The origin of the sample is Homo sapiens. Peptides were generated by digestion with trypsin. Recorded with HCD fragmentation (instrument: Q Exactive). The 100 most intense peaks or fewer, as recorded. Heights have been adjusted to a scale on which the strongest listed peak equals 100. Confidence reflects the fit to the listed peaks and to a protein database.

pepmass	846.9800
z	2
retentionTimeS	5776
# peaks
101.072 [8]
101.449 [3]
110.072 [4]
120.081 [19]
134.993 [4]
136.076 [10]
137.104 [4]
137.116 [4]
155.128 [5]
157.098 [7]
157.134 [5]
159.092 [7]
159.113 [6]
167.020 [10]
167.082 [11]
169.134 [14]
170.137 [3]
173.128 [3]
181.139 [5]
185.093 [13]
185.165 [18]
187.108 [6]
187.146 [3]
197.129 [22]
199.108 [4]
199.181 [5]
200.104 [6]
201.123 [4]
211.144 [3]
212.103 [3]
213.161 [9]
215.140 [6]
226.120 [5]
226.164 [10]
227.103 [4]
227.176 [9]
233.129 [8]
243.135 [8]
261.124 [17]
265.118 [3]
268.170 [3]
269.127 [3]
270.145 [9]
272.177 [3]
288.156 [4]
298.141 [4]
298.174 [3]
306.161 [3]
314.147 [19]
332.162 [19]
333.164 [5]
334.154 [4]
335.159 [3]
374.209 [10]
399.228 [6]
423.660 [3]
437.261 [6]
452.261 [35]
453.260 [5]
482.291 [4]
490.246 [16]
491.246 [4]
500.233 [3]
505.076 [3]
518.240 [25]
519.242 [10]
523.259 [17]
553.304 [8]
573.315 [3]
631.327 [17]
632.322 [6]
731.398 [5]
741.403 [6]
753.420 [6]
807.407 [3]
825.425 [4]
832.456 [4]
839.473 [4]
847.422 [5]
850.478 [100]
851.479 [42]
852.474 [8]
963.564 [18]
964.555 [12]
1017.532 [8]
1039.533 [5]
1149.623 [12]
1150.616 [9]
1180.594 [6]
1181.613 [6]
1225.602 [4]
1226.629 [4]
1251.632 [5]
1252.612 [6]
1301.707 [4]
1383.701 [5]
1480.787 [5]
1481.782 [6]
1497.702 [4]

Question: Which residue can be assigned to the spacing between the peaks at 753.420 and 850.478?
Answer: The residue matching the gap of 97.058 is proline (P), residue mass 97.053.

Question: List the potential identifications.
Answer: VLPSFWIPSLTPEAK(+8)
Est. probability: 0.99

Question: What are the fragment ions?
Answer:
120.08,immonium F
137.12,y1-H2O
155.13,y1
159.09,immonium W
185.17,a2
213.16,b2
226.16,y2
298.14,internal PEA
298.17,internal LPS
332.16,internal PSF
333.16,internal PSF iso1
399.23,internal PSLT
452.26,y4
453.26,y4 iso1
482.29,y9++
518.24,internal PSFW
519.24,internal PSFW iso1
553.30,y5
631.33,internal PSFWI
753.42,y7
832.46,y8-H2O
850.48,y8
851.48,y8 iso1
963.56,y9
1480.79,y13
1481.78,y13 iso1

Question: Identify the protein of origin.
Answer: Nitric oxide synthase-interacting protein (NOSIP, Q9Y314), residues 158 to 172.

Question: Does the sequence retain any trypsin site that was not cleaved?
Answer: The peptide contains none.

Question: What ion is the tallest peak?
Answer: The peak at m/z 850.478 belongs to y8, i.e. the last 8 residues (PSLTPEAK), charge 1+.